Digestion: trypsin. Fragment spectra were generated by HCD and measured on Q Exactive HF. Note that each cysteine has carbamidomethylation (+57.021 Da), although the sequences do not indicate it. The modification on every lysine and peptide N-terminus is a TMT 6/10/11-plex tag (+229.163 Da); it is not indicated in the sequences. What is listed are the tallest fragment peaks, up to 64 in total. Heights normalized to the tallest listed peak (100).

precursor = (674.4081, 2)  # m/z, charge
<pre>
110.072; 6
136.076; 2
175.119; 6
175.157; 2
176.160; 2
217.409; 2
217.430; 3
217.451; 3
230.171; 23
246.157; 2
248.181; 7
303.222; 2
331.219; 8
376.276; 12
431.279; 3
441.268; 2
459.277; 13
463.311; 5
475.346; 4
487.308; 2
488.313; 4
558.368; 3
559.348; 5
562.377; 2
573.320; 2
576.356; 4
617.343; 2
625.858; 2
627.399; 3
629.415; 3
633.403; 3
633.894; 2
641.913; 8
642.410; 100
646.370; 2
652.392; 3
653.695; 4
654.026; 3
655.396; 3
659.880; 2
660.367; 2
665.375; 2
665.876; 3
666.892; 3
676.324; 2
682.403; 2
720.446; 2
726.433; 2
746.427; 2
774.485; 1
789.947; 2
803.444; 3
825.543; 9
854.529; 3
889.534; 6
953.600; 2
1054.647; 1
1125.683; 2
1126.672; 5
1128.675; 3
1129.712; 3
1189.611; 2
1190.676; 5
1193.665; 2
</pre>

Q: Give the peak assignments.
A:
y1	376.276
y2	475.346
y6	889.534
b1	331.219
b2	459.277
b4	655.396
b5	726.433
y4-CH4SO	629.415
y6-CH4SO	825.543
y7-CH4SO	953.600
b2-H2O	441.268
a1	303.222
a2	431.279
a4	627.399
precursor-CH4SO++	642.410
intact tag	230.171

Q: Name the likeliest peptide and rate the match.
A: TQPVAM(ox)VK
P(correct): 99%
Other possibilities: none found

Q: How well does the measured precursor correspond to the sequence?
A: Theoretical m/z 674.4072; mass error +1.4 ppm.

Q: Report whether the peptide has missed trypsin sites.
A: The peptide contains none.

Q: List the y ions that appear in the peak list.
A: y1, y2 and y6.

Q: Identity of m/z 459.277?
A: mz=459.277; ion=b2; description=the first 2 residues (TQ), charge 1+